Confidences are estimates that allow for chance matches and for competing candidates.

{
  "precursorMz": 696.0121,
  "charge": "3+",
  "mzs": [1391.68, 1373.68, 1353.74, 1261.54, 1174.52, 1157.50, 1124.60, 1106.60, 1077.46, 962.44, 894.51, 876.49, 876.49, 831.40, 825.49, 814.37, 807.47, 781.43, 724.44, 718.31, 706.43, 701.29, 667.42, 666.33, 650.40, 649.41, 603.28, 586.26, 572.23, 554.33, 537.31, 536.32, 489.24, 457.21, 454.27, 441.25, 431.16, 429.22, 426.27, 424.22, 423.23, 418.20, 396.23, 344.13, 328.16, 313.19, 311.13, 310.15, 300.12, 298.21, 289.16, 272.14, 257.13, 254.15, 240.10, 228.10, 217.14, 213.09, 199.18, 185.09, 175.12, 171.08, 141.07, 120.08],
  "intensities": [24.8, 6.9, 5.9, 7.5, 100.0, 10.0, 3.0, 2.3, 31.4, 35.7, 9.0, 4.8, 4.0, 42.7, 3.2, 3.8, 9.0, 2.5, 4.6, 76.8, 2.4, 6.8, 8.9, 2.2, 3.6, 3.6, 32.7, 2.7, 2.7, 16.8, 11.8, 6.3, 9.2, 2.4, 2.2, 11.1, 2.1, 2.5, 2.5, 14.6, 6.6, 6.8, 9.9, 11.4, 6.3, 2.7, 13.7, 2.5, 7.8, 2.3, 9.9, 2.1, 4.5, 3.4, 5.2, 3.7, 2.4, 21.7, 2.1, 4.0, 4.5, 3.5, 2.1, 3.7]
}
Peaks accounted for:
1174.52,y(10)
718.31,y(6)
831.40,y(7)
962.44,y(8)
603.28,y(5)
1077.46,y(9)
213.09,int PD
554.33,b(5)
424.22,b(4)-NH3
311.13,b(3)-NH3
537.31,b(5)-NH3
344.13,int PDM
441.25,b(4)
1157.50,y(10)-NH3
289.16,y(2)
489.24,y(4)
807.47,b(8)-H2O
894.51,b(9)-H2O
667.42,b(6)
300.12,int SPD
1261.54,y(11)
701.29,y(6)-NH3
418.20,y(3)
423.23,b(4)-H2O
536.32,b(5)-H2O
328.16,b(3)
240.10,b(2)-NH3
724.44,b(7)
175.12,y(1)
257.13,b(2)
185.09,int SP
814.37,y(7)-NH3
649.41,b(6)-H2O
825.49,b(8)
1124.60,b(11)
586.26,y(5)-NH3
313.19,int QAI
310.15,b(3)-H2O
426.27,int QAII
457.21,int PDMI
706.43,b(7)-H2O
298.21,int AII
431.16,int SPDM
272.14,y(2)-NH3
Top hit: QQAIILGTSPDMIDNAENR [almost certain, 99%]
Matched intensity: 86%; Precursor neutral mass: 2085.014 Da; Residues the ladder does not order: none

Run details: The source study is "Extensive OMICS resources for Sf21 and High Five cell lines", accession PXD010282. Species listed for the study: Spodoptera frugiperda and Trichoplusia ni. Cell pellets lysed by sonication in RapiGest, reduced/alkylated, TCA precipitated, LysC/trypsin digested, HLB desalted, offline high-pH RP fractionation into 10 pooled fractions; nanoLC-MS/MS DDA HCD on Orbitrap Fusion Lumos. Sample conditions: strain: High Five; material: cells; extract: tryptic peptides, high pH reversed-phase prefractionated; method: MaxQuant Andromeda peak list, HCD FTMS. Peptides were generated by digestion with trypsin. These are deconvoluted peaks, so an ion of higher charge, the precursor included, can appear at its 1+ m/z.